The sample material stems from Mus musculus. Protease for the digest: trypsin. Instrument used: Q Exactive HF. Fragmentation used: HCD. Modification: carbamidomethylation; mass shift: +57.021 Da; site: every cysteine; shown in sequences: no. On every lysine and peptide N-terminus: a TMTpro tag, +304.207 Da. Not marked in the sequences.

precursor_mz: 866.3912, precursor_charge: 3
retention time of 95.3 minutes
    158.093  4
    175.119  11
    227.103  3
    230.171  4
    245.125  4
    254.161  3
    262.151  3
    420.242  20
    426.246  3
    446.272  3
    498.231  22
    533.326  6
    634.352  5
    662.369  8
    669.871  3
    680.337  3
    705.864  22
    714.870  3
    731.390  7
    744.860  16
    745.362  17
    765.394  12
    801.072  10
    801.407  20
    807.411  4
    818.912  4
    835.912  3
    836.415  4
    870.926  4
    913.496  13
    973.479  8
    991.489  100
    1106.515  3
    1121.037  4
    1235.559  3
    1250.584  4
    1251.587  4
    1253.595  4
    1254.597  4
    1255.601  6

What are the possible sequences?
1. DLES(+79.97)LS(+79.97)PREDPEMSTALSR, 99%

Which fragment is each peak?
y1-NH3 158.093
y1 175.119
internal PE 227.103
y2-NH3 245.125
internal PR 254.161
y2 262.151
b1 420.242
y4 446.272
internal PRED 498.231
b2 533.326
y6 634.352
b3 662.369
b4-H3PO4 731.390
y13 2+ 744.860
y13 2+ iso1 745.362
y7 765.394
y15-H3PO4 2+ 835.912
y15-H3PO4 2+ iso1 836.415
y9-H2O 973.479
y9 991.489
y10 1106.515
y11 1235.559

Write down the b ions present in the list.
b1, b2 and b3.

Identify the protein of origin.
Protein FAM131B (Fam131b, Q3TY60), residues 292 to 310.